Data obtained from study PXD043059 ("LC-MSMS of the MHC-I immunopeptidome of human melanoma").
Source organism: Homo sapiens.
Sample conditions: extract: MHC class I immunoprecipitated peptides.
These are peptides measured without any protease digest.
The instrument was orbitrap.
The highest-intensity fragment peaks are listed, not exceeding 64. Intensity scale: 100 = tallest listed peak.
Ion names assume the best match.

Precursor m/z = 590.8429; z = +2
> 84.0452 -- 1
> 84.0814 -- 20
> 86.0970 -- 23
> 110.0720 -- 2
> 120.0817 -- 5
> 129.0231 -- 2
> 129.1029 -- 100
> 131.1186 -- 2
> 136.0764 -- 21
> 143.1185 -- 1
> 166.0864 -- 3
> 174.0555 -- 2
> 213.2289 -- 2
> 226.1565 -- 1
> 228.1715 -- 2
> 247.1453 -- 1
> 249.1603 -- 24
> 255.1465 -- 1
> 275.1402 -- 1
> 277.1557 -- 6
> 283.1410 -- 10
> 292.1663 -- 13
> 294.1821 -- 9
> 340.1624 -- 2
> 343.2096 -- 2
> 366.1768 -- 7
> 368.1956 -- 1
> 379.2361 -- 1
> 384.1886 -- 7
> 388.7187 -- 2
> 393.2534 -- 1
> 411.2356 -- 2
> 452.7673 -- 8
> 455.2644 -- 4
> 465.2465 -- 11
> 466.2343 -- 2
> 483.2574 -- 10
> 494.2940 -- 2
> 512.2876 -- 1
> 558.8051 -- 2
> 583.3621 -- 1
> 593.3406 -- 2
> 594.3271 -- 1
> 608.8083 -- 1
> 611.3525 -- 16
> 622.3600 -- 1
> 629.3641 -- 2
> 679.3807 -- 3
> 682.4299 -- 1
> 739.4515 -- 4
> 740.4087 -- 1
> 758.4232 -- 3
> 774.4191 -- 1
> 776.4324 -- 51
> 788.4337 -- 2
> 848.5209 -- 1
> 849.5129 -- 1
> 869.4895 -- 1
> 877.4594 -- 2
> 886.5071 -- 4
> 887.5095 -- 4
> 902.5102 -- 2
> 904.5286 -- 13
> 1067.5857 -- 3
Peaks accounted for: 776.4324 (y7) | 249.1603 (a2) | 86.0970 (immonium L/I) | 136.0764 (immonium Y) | 84.0814 (immonium K-NH3) | 611.3525 (internal PGQTVK) | 904.5286 (y8) | 292.1663 (internal YK) | 483.2574 (internal PGQTV) | 283.1410 (internal PGQ) | 294.1821 (y2) | 452.7673 (y8 2+) | 384.1886 (internal PGQT) | 277.1557 (b2) | 120.0817 (immonium F) | 887.5095 (b8) | 886.5071 (y8-H2O) | 679.3807 (y6) | 166.0864 (y1) | 1067.5857 (y9) | 758.4232 (y7-H2O) | 411.2356 (internal KPGQ) | 388.7187 (y7 2+) | 228.1715 (internal VK) | 494.2940 (y4) | 788.4337 (b7) | 226.1565 (internal KP) | 869.4895 (b8-H2O) | 622.3600 (y5) | 393.2534 (y3) | 84.0452 (immonium Q-NH3)
Call: IYKPGQTVKF - very high, 99%
Chemical formula: C57H89N13O14 | Precursor mass error: +5.1 ppm | Share of listed intensity explained: 62% | Cleavages seen: 9 of 9 | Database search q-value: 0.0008